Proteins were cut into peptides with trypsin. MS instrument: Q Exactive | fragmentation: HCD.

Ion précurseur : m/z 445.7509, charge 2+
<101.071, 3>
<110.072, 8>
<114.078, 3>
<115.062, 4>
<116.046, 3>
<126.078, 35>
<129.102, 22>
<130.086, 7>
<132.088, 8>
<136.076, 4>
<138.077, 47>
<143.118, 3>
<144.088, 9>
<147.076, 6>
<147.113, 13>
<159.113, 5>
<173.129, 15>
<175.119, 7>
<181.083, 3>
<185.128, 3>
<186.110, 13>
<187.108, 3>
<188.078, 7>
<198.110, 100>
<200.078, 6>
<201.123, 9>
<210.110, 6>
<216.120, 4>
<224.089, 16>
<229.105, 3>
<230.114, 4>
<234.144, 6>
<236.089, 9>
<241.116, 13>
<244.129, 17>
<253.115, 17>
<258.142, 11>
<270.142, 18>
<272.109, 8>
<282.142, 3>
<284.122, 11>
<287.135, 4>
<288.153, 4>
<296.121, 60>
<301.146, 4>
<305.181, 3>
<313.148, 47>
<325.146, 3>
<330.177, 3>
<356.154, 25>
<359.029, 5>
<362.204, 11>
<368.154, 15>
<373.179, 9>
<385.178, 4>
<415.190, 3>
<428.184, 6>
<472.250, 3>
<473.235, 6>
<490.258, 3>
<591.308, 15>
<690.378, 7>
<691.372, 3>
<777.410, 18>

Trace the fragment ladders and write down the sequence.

The neutral mass is 889.487 Da for the 2+ precursor at m/z 445.7509.

y series, read from the C-terminus, beginning at water plus a proton (19.018):
y1 147.113: +128.095 = K
y2 234.144: +87.031 = S
y3 305.181: +71.037 = A
y4 362.204: +57.023 = G
y5 490.258: +128.054 = Q
y6 591.308: +101.050 = T
y7 690.378: +99.070 = V
y8 777.410: +87.032 = S
From the last y ion to the intact peptide (MH+): 113.08 = L/I

Assigned peptide ISVTQGASK, theoretical mass 889.487 Da. The masses do not tell L from I, so that choice is not read from the ladders.

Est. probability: 99%
Explained peaks: 101.071: Imm-Q | 129.102: y1-H2O | 130.086: y1-NH3 | 147.113: y1 | 173.129: a2 | 201.123: b2 | 234.144: y2 | 288.153: y3-NH3 | 305.181: y3 | 362.204: y4 | 472.250: y5-H2O | 473.235: y5-NH3 | 490.258: y5 | 591.308: y6 | 690.378: y7 | 777.410: y8